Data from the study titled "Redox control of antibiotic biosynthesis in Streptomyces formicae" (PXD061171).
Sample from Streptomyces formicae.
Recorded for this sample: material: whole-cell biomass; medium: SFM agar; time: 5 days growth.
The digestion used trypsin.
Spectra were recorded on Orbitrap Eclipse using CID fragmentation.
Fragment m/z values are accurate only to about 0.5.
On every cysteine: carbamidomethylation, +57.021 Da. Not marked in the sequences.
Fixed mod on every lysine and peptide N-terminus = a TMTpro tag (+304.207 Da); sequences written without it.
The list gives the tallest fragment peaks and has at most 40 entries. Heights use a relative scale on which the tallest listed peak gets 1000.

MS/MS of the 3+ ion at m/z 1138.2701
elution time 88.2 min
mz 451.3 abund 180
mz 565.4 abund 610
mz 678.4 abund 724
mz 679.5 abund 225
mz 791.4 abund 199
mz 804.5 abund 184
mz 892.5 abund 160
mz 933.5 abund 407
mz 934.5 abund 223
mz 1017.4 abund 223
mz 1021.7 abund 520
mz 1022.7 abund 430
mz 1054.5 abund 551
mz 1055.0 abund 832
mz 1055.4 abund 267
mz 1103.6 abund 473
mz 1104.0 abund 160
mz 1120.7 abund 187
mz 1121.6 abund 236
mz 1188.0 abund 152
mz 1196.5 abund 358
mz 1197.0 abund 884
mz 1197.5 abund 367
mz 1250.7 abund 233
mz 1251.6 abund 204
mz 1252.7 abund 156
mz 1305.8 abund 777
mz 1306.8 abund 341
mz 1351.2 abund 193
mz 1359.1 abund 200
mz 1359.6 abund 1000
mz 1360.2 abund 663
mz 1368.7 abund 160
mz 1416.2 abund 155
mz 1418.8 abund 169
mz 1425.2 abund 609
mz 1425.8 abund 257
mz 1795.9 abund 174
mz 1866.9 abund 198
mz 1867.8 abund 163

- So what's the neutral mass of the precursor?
  Computed: 3411.788 Da. Method: (m/z − 1.00728) × 3.

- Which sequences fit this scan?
  ADVTLESTEGSNDTAAQIGQVETLINK, near certain

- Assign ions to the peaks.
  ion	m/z
y1	451.3
y2	565.4
y3	678.4
y3 13C	679.5
y4	791.4
b5	804.5
y5	892.5
b6	933.5
b6 13C	934.5
y6	1021.7
y6 13C	1022.7
b18^2	1055.0
b8-H2O	1103.6
y7	1120.7
b8	1121.6
b21^2	1196.5
y20^2	1197.5
b9	1250.7
b9 13C	1251.6
y9	1305.8
y9 13C	1306.8
b24-H2O^2	1359.1
b25-H2O^2 or b25-NH3^2	1416.2
y10	1418.8
b15	1795.9
b16	1866.9
b16 13C	1867.8

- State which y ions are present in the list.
  y1, y2, y3, y4, y5, y6, y7, y9, y10 and y20.

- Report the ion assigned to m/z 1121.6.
  Identity of m/z 1121.6: b8 - the first 8 residues (ADVTLEST), charge 1+.

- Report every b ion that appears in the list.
  b5, b6, b8, b9, b15, b16, b18 and b21.